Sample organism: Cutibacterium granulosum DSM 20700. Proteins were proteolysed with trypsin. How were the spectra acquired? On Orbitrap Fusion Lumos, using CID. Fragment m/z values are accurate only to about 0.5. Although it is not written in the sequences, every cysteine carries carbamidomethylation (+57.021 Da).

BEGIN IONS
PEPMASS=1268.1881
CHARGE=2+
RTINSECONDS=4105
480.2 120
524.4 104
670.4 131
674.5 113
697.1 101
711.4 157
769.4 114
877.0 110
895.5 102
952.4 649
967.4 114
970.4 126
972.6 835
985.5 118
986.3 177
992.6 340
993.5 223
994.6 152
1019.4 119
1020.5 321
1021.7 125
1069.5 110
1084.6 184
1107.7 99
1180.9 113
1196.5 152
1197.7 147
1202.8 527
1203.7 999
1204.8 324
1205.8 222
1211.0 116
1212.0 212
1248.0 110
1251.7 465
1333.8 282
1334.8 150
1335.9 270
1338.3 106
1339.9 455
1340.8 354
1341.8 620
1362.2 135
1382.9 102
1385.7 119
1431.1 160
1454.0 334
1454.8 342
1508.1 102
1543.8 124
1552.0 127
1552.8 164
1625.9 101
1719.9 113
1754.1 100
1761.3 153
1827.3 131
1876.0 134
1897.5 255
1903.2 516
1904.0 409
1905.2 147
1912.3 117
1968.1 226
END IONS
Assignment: ADIVVAGGTEAVIHPLPLAAFSQMK
Assignment confidence: 90%
Alternative assignments: none close
Modifications: none | Elemental formula: C115H187N29O33S | Monoisotopic mass: 2534.3567 Da | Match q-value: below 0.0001 | Measured neutral mass: 2534.362 Da | Order not fixed by the main ion series: A1-V4, V5-A11, V12-I13, P17-L18, A20-K25
Peak annotations: 711.4 = y_6; 992.6 = y_9; 1202.8 = y_11; 1339.9 = y_12; 670.4 = y_12++; 1552.0 = y_14; 1069.5 = y_21++; 1196.5 = b_13; 1333.8 = b_14; 1431.1 = b_15; 1543.8 = b_16; 1754.1 = b_18; 895.5 = y_8 or b_10-H2O; 993.5 = y_9 isotope; 1334.8 = b_14 isotope; 1340.8 = y_12 isotope